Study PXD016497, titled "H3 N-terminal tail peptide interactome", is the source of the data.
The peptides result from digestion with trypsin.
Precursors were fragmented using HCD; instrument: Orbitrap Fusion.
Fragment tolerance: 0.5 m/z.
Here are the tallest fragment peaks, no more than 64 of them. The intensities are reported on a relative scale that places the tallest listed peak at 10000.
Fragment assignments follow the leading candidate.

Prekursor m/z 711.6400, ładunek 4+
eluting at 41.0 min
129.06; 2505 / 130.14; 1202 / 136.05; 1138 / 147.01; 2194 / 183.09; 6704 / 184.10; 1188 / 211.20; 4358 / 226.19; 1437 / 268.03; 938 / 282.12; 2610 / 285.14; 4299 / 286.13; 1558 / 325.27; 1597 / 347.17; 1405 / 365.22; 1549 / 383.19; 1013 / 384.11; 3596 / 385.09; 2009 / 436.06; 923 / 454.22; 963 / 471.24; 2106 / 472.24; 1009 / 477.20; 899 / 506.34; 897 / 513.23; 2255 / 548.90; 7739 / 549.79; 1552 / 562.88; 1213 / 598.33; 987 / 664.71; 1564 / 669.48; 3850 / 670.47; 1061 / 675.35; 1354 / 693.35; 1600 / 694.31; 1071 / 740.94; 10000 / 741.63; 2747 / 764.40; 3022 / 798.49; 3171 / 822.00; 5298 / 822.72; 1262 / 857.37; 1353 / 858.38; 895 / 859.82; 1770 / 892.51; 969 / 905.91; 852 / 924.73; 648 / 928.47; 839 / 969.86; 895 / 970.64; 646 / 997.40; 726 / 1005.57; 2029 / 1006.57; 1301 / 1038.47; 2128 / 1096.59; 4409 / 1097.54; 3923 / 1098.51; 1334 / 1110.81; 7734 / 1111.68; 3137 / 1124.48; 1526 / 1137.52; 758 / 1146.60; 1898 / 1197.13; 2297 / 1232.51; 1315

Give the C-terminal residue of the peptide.
The residue is lysine (K).

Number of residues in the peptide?
Its length is 27 residues.

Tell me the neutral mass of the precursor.
Subtract 1.00728 from the m/z and multiply the result by 4: 2842.531 Da.

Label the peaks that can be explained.
740.94 (y20+++), 548.90 (y10++), 1110.81 (y20++), 822.00 (y23+++), 1096.59 (y10), 798.49 (y22+++), 764.40 (y21+++), 129.06 (y1-H2O), 1197.13 (y22++), 147.01 (y1), 1005.57 (y18++), 1146.60 (y21++), 859.82 (y24+++), 857.37 (y7), 1232.51 (y23++), 268.03 (b3), 858.38 (y7 M+1), 969.86 (y17++), 905.91 (y16++), 928.47 (y8), 997.40 (y18-NH3++), 924.73 (y26+++)

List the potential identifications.
AVPLATAPIAEQRTDNVPAATVRQPEK
Posterior probability: 0.99